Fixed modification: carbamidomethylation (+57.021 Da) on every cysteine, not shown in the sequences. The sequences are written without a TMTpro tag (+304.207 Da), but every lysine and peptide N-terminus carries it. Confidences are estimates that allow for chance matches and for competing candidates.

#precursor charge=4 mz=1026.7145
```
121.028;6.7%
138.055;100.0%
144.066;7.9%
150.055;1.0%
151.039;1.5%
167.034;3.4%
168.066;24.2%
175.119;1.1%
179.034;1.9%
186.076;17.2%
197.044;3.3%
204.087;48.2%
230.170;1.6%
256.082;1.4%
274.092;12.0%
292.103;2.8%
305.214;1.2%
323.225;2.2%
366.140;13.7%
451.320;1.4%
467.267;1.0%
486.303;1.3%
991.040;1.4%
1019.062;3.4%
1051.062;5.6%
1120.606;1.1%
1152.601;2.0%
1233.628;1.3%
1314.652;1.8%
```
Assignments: {"y1 +R": 175.12, "y4 +PTL": 486.30, "b8": 1152.60, "oxonium HexNAc fragment": 138.06, "oxonium HexNAc fragment": 144.07, "oxonium HexNAc-2H2O": 168.07, "oxonium HexNAc-H2O": 186.08, "oxonium HexNAc": 204.09, "oxonium NeuAc-H2O": 274.09, "oxonium NeuAc": 292.10, "oxonium HexHexNAc": 366.14, "Y1 2+": 1051.06, "Y3 2+": 1233.63, "Y4 2+": 1314.65, "cleaved tag": 305.21}
Leading candidate: M(ox)IEN(HexNAc4Hex5NeuAc2)GSLSFLPTLR selected as M+1 (probable, 90%)
Share of listed intensity explained: 88%; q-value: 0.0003; Source protein: Biglycan (BGN, P21810); Protein's organism: Homo sapiens; Observed mass: 4102.829 Da (M+1 peak)

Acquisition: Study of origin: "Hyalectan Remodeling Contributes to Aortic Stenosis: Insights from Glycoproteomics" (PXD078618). The sample material stems from Homo sapiens. Recorded for this sample: material: aortic valve leaflet; extract: guanidine HCl extract, glycopeptide enriched (HILIC-Z); multiplexed groups: control valve, noncalcified and calcified regions of diseased valve, pooled reference. Digestion enzyme: trypsin. Fragmentation: HCD; instrument: Orbitrap Ascend.